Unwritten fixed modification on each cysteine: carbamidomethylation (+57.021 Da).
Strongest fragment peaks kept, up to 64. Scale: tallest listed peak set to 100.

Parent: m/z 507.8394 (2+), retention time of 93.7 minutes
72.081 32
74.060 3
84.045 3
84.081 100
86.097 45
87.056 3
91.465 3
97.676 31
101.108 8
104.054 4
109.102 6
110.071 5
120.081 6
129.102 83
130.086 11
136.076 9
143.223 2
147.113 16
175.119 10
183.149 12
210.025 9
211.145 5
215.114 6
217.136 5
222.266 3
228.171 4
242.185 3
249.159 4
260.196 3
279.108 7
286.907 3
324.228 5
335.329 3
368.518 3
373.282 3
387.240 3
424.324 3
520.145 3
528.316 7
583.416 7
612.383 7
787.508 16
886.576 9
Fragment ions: Imm-K-17 = 84.081, y1-18 = 129.102, Imm-L/I = 86.097, Imm-V = 72.081, y1 = 147.113, y7 = 787.508, y1-17 = 130.086, y8 = 886.576, a1 = 101.108, y5 = 583.416, Imm-F = 120.081, b2-17 = 211.145, internal PIL = 324.228, b2 = 228.171, y3 = 373.282, y2-18 = 242.185, y2 = 260.196
Proposed sequence: KVGFPILIK 0.99
Chemical formula: C51H87N11O10
Calculated mass: 1013.6637 Da
Explained intensity: 69%
Bonds covered: 6 of 8
Species: Leishmania tarentolae
Observed mass: 1013.664 Da

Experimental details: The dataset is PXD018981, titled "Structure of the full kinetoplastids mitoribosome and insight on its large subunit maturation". Organisms in this study: Leishmania tarentolae and Trypanosoma cruzi cruzi. Cryo-EM study of mitoribosomes purified from the kinetoplastid parasites Leishmania tarentolae and Trypanosoma cruzi. Proteomics of the purified mitoribosome samples identifies their protein composition. The two species are analysed separately, without a treatment comparison. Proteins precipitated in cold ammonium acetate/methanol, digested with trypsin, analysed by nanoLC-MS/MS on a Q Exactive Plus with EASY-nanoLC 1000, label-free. The enzyme used for digestion was trypsin. The method of fragmentation was HCD.